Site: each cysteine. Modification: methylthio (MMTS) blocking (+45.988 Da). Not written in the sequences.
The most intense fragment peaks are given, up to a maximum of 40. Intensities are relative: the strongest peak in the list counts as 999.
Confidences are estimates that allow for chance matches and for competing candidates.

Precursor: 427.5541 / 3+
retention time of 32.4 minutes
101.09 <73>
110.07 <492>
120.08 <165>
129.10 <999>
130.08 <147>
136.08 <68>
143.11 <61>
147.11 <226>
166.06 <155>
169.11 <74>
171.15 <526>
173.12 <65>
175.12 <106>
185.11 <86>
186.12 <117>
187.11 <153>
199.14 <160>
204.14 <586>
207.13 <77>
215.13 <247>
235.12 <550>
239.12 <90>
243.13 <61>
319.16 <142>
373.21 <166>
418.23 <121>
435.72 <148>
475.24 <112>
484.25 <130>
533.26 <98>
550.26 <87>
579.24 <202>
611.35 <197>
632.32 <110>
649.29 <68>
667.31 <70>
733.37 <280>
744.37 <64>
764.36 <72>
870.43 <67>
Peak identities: 110.07 (imm H); 129.10 (y1-H2O); 147.11 (y1); 171.15 (a2); 186.12 (y2-H2O); 199.14 (b2); 204.14 (y2); 207.13 (internal PH-CO); 235.12 (internal PH); 239.12 (internal HT); 319.16 (y3); 418.23 (y4); 435.72 (y8++); 475.24 (y9-H2O++); 484.25 (y9++); 533.26 (y5); 550.26 (internal PHTVD); 632.32 (y6); 733.37 (y7); 870.43 (y8)
Call: VVDPHTVDVDGK
Estimated confidence: almost certain, 99%
Modifications: none | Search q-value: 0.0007 | Organism: Solanum tuberosum | Measured neutral mass: 1279.640 Da

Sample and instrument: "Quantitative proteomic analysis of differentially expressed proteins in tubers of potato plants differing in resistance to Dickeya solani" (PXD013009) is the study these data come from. Sample origin: Solanum tuberosum. Recorded for this sample: material: tuber tissue. The peptides come from proteins digested with trypsin. These spectra were measured on Q Exactive.